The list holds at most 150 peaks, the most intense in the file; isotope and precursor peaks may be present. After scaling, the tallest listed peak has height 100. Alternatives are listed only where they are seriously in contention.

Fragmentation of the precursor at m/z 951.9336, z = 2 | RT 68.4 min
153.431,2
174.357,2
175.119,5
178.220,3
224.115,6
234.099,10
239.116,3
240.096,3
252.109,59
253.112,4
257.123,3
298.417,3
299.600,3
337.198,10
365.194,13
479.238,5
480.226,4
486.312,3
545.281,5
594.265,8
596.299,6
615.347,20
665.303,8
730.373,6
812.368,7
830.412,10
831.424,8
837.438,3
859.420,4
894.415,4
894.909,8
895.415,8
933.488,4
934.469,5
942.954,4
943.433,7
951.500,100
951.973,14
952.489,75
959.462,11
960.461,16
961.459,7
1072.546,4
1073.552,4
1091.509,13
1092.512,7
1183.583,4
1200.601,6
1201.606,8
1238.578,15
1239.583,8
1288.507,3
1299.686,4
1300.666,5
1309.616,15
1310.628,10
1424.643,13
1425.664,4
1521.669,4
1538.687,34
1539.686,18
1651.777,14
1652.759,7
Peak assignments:
- 252.109: b3
- 1538.687: y13
- 615.347: y5
- 1539.686: y13 isotope
- 960.461: y8
- 1309.616: y11
- 1238.578: y10
- 1651.777: y14
- 1424.643: y12
- 1091.509: y9
- 365.194: b4
- 1310.628: y11 isotope
- 234.099: b3-H2O
- 337.198: a4
- 594.265: b6
- 665.303: b7
- 1239.583: y10 isotope
- 894.909: y15^2
- 895.415: y15^2 isotope
- 943.433: p-NH3^2
- 961.459: y8 isotope
- 812.368: b8
- 1092.512: y9 isotope
- 224.115: a3
- 730.373: y6
- 479.238: b5
- 1521.669: y13-NH3
- 894.415: b16^2
- 253.112: b3 isotope
- 859.420: y7
- 486.312: y4
Peptide call: GGHINDAFMTEDERLTP
Assignment confidence: 0.99
Chemical formula: C80H123N23O29S
Precursor mass error: -2.7 ppm
Bond coverage: 13 of 16
Protein: Collectrin (CLTRN, Q9HBJ8)

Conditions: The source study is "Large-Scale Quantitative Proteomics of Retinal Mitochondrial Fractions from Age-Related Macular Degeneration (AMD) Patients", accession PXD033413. This sample is of Homo sapiens origin. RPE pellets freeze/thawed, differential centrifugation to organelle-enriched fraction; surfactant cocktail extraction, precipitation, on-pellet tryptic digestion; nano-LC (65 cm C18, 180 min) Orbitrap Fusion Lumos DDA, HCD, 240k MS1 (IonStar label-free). Experimental condition: material: retinal pigment epithelium, organelle-enriched fraction; clinical group: no AMD (Minnesota Grading System stage 1). Cleaved with trypsin. What were the spectra measured on? Orbitrap Fusion Lumos.